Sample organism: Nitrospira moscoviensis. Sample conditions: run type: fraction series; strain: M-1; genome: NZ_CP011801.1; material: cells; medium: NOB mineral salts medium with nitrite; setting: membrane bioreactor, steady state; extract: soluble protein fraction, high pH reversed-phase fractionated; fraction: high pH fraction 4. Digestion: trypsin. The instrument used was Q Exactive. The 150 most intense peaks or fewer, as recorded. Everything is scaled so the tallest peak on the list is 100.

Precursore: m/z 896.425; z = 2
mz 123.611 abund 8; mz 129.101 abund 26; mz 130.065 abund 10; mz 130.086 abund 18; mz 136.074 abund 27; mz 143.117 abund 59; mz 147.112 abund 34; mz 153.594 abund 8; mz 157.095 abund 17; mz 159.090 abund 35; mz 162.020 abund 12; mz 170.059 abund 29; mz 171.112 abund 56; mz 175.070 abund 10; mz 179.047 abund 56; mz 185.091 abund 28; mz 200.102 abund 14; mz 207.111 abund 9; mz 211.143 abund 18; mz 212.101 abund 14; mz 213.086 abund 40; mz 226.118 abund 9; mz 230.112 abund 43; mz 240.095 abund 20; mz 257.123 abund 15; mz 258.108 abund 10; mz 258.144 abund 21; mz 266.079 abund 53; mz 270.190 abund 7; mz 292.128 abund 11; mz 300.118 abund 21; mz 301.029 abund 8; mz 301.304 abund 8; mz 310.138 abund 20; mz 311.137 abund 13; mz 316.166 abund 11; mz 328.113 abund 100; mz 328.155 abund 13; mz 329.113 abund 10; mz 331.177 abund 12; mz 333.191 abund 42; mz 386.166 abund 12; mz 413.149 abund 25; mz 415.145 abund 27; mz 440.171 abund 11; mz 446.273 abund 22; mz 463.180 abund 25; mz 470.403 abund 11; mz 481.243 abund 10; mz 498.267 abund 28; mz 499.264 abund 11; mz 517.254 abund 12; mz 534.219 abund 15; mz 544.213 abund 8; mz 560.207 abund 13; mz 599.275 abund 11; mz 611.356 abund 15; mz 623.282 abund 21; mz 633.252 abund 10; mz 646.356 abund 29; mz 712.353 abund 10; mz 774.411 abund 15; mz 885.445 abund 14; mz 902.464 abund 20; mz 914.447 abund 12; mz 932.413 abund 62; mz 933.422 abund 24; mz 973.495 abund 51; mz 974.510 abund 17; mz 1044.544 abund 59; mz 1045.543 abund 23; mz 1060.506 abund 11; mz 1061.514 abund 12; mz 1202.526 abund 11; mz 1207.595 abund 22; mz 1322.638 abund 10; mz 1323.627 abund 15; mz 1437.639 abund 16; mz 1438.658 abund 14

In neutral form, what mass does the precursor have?
First m/z − 1.00728, then × 2: 1790.835 Da.

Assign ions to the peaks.
147.112 y1 +K, 333.191 y2 +W, 446.273 y3 +L, 646.356 y5 +AE, 774.411 y6 +Q, 902.464 y7 +Q, 973.495 y8 +A, 1044.544 y9 +A, 1207.595 y10 +Y, 1322.638 y11 +D, 1437.639 y12 +D, 171.112 b2 +GL, 258.144 b3 +S, 129.101 y1-H2O, 130.086 y1-NH3, 316.166 y2-NH3, 885.445 y7-NH3, 143.117 a2, 300.118 int(SPD), 328.113 int(PDD), 415.145 int(SPDD), 633.252 int(PDDYAA), 136.074 imm(Y), 159.090 imm(W), 329.113 int(PDD) isotope, 1045.543 y9 isotope

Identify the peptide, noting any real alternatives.
GLSPDDYAAQQAELWK
Confidence in the match: confident, 99%
Close rivals: nothing close

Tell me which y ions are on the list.
y1, y2, y3, y5, y6, y7, y8, y9, y10, y11 and y12.

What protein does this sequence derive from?
ATP-binding protein (NITMOv2_0506, A0A0K2G8N2), residues 120 to 135.

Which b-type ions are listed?
b2 and b3.

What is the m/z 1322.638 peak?
m/z 1322.638 represents y11, namely the last 11 residues (DYAAQQAELWK), charge 1+.